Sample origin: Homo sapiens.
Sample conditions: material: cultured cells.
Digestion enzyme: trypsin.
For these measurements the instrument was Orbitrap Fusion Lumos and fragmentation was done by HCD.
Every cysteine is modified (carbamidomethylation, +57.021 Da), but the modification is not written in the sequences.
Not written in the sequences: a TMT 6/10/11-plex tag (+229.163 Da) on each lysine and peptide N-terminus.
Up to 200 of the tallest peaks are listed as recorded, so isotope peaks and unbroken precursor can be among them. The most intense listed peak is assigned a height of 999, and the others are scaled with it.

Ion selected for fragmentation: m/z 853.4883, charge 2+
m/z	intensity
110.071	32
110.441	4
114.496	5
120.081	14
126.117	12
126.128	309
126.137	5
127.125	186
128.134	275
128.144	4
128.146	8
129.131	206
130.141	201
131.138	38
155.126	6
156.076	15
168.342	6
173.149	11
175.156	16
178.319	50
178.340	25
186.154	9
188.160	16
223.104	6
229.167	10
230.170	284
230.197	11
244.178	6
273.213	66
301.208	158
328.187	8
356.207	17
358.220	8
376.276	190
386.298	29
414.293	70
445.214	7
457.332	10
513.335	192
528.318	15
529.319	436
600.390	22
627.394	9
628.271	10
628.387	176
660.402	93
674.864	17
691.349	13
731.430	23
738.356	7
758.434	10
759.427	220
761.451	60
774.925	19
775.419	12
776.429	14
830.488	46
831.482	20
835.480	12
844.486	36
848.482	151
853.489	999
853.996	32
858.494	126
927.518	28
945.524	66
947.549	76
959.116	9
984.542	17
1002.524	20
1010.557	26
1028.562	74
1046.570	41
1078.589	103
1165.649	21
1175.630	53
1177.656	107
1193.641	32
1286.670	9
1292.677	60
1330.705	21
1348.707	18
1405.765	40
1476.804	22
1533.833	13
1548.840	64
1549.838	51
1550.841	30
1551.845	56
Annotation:
- 110.071: Imm-H
- 120.081: Imm-F
- 126.117: tag reporter
- 126.128: tag reporter
- 126.137: tag reporter
- 127.125: tag reporter
- 128.134: tag reporter
- 129.131: tag reporter
- 130.141: tag reporter
- 131.138: tag reporter
- 230.170: cleaved tag
- 273.213: a1
- 301.208: b1
- 328.187: int. LDV
- 376.276: y1
- 386.298: a2
- 414.293: b2
- 445.214: int. DVMV
- 513.335: y2
- 529.319: b3
- 600.390: a4
- 628.387: b4
- 660.402: y3
- 731.430: a5
- 759.427: b5
- 761.451: y4
- 844.486: precursor-H2O^2
- 848.482: y5
- 853.489: precursor^2
- 853.996: precursor^2 M+1
- 858.494: b6
- 927.518: b7-H2O
- 945.524: b7
- 947.549: y6
- 1028.562: b8-H2O
- 1046.570: b8
- 1078.589: y7
- 1165.649: a9
- 1175.630: b9-H2O
- 1177.656: y8
- 1193.641: b9
- 1292.677: y9
- 1330.705: b10
- 1405.765: y10
First choice: ALDVMVSTFHK (0.99)
Formula: C72[13C]8H130N16[15N]2O20S | Calculated monoisotopic mass: 1704.9639 Da | Precursor mass error: -1.1 ppm | Explained intensity: 87% | Cleavages seen: 10 of 10 | Source protein: Protein S100-A4 (S100A4, P26447) | Protein's organism: Homo sapiens | Precursor neutral mass: 1704.962 Da | Residues whose order the peaks leave open: none